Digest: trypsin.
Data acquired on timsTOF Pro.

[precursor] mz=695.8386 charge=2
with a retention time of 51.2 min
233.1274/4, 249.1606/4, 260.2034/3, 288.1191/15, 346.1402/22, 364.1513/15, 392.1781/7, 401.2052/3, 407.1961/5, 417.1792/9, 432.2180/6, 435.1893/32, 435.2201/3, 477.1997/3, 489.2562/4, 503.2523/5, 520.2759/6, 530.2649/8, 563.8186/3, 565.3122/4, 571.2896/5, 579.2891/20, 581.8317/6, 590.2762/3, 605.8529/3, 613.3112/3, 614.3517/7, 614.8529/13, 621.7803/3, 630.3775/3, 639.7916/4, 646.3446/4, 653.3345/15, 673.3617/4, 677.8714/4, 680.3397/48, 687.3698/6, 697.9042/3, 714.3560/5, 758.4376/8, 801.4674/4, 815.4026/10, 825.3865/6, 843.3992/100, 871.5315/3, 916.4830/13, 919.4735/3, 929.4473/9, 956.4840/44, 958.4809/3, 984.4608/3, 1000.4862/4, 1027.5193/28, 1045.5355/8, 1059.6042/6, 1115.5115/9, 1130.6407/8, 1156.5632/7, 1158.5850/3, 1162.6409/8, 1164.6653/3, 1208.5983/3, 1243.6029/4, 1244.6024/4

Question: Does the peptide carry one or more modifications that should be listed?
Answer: No modification to report.

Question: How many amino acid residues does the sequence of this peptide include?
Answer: Residues: 11.

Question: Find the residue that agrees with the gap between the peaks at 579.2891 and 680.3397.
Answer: The spacing comes out at 101.0506. That corresponds to threonine (T), residue mass 101.0477.

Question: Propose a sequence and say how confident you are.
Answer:
1. FSEAIYTFQER (0.99)

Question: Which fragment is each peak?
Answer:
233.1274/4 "unassigned", 249.1606/4 "unassigned", 260.2034/3 "unassigned", 288.1191/15 "int. SEA", 346.1402/22 "b3-H2O", 364.1513/15 "b3", 392.1781/7 "unassigned", 401.2052/3 "int. SEAI", 407.1961/5 "a4", 417.1792/9 "b4-H2O", 432.2180/6 "y3", 435.1893/32 "b4", 435.2201/3 "unassigned", 477.1997/3 "unassigned", 489.2562/4 "unassigned", 503.2523/5 "unassigned", 520.2759/6 "unassigned", 530.2649/8 "b5-H2O", 563.8186/3 "unassigned", 565.3122/4 "unassigned", 571.2896/5 "unassigned", 579.2891/20 "y4", 581.8317/6 "unassigned", 590.2762/3 "unassigned", 605.8529/3 "unassigned", 613.3112/3 "unassigned", 614.3517/7 "unassigned", 614.8529/13 "unassigned", 621.7803/3 "unassigned", 630.3775/3 "unassigned", 639.7916/4 "unassigned", 646.3446/4 "unassigned", 653.3345/15 "unassigned", 673.3617/4 "unassigned", 677.8714/4 "unassigned", 680.3397/48 "y5", 687.3698/6 "unassigned", 697.9042/3 "unassigned", 714.3560/5 "unassigned", 758.4376/8 "unassigned", 801.4674/4 "unassigned", 815.4026/10 "unassigned", 825.3865/6 "y6-H2O", 843.3992/100 "y6", 871.5315/3 "unassigned", 916.4830/13 "unassigned", 919.4735/3 "unassigned", 929.4473/9 "unassigned", 956.4840/44 "y7", 958.4809/3 "unassigned", 984.4608/3 "unassigned", 1000.4862/4 "unassigned", 1027.5193/28 "y8", 1045.5355/8 "unassigned", 1059.6042/6 "unassigned", 1115.5115/9 "unassigned", 1130.6407/8 "unassigned", 1156.5632/7 "y9", 1158.5850/3 "unassigned", 1162.6409/8 "unassigned", 1164.6653/3 "unassigned", 1208.5983/3 "unassigned", 1243.6029/4 "y10", 1244.6024/4 "y10 M+1"
Likely also present: YPASTIQILGAEK (2+), giving 758.4376 y7; 871.5315 y8; 1059.6042 y10; 1130.6407 y11